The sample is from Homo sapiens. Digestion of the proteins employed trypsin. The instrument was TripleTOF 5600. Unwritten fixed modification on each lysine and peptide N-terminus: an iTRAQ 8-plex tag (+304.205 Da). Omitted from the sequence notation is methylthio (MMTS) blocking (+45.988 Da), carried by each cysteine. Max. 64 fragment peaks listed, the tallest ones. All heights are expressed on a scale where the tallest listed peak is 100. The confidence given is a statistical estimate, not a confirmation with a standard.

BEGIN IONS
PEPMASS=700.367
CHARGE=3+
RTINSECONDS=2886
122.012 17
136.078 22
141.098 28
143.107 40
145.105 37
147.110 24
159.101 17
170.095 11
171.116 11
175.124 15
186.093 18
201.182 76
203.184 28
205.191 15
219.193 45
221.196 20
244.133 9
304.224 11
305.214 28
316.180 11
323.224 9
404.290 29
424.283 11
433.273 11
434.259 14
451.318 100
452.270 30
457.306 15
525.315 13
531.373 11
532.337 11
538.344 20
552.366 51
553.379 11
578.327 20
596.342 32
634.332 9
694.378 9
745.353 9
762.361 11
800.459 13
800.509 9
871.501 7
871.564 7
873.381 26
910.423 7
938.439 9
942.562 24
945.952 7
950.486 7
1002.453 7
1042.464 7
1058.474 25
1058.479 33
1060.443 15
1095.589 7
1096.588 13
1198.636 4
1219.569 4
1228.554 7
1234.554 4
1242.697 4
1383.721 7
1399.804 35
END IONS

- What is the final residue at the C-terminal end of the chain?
  That is lysine (K).

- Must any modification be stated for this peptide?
  No.

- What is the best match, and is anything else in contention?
  FGSCQQGVAATFTK [confident]

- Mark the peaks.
  whole tag = 305.214, a1 = 424.283, y1 = 451.318, y2 = 552.366, b3-H2O = 578.327, b3 = 596.342, b5 = 873.381, y6 = 942.562, b7 = 1058.474, b9 = 1228.554